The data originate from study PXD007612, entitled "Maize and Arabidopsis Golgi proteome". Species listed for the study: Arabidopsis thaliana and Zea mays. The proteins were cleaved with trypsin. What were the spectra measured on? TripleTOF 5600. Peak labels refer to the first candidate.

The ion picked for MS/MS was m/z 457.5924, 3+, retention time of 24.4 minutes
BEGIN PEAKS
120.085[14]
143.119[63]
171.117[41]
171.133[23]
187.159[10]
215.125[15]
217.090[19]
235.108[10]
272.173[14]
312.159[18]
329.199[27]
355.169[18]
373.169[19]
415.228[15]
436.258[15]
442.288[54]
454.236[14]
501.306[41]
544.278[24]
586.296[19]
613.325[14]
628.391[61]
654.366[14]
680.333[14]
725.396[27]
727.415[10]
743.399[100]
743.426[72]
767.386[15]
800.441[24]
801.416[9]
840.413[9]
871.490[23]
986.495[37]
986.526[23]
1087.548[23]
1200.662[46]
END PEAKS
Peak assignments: y4 = 501.31 | y6 = 743.43 | y7 = 800.44 | y8 = 871.49 | y8(2+) = 436.26 | y9 = 986.53 | y10 = 1087.55 | y10(2+) = 544.28 | y11 = 1200.66 | b2 = 171.12 | y6-H2O = 725.40 | a2 = 143.12
Putative peptide: AVITDAGEIPKEK, confident, 99%
PTMs: none
Chemical formula: C60H103N15O21
Matched intensity: 42%
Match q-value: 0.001
Precursor neutral mass: 1369.755 Da
Residues whose order the peaks leave open: A1-V2, E8-I9, P10-K13